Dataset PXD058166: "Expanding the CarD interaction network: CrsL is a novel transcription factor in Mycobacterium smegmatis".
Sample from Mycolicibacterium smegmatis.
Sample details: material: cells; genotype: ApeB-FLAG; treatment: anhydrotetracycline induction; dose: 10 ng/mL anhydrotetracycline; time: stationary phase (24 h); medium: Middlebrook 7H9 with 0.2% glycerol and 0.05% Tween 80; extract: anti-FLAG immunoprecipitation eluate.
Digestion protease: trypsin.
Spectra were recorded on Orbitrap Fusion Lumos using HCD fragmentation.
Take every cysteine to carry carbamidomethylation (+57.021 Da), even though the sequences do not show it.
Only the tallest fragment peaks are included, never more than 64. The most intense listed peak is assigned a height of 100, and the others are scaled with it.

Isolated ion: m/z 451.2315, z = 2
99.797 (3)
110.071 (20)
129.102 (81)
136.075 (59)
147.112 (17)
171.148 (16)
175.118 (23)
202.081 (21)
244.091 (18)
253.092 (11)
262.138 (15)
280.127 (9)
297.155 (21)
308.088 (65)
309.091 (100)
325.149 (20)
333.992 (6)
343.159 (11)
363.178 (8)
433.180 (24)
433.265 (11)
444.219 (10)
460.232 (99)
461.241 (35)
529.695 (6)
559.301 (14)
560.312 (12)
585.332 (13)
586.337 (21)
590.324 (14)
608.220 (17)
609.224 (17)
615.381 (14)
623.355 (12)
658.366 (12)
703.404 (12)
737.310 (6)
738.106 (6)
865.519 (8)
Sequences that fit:
#1 ENVVPGMR (confidence 99%)
PTMs: none | Molecular formula: C37H64N12O12S | Monoisotopic mass: 900.4487 Da | Precursor mass error: -0.3 ppm | Intensity explained: 23% | Bonds covered: 5 of 7 | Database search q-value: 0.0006 | Measured neutral mass: 900.448 Da
Identified fragments: 175.118 [y1 +R]; 363.178 [y3 +GM]; 460.232 [y4 +P]; 559.301 [y5 +V]; 658.366 [y6 +V]; 244.091 [b2 +EN]; 343.159 [b3 +V]; 325.149 [b3-H2O]